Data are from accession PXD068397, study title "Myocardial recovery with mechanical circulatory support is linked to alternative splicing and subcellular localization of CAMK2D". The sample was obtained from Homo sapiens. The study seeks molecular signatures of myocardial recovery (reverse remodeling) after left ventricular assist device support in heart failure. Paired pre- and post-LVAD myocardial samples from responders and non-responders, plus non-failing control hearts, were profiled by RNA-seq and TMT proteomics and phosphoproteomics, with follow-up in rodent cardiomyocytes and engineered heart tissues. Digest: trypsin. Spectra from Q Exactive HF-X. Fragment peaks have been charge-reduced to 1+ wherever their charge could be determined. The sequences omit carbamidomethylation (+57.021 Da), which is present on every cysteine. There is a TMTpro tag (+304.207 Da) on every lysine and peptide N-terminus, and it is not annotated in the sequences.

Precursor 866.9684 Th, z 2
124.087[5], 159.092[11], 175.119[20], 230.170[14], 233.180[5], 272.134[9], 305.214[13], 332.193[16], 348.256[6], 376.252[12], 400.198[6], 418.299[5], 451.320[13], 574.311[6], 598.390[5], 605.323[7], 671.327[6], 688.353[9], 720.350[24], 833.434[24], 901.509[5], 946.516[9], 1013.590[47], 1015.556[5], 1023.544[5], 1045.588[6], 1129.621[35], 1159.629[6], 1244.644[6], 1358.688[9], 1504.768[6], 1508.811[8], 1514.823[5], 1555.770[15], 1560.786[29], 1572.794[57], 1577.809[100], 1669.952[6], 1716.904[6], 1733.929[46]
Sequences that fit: {"ANDDIIVNWVNR": 0.99}
Formula: C70[13C]7H122N20[15N]2O23
Calculated monoisotopic mass: 1731.9229 Da
Cleavages seen: 8 of 11
Protein's organism: Homo sapiens
Marked peaks: 159.092 = imm(W) | 175.119 = y1 | 272.134 = y2-NH3 | 305.214 = whole tag | 348.256 = a1 | 376.252 = b1 | 400.198 = int(VNW) | 574.311 = y4 | 605.323 = b3 | 671.327 = y5-NH3 | 688.353 = y5 | 720.350 = b4 | 833.434 = b5 | 946.516 = b6 | 1013.590 = y8 | 1045.588 = b7 | 1159.629 = b8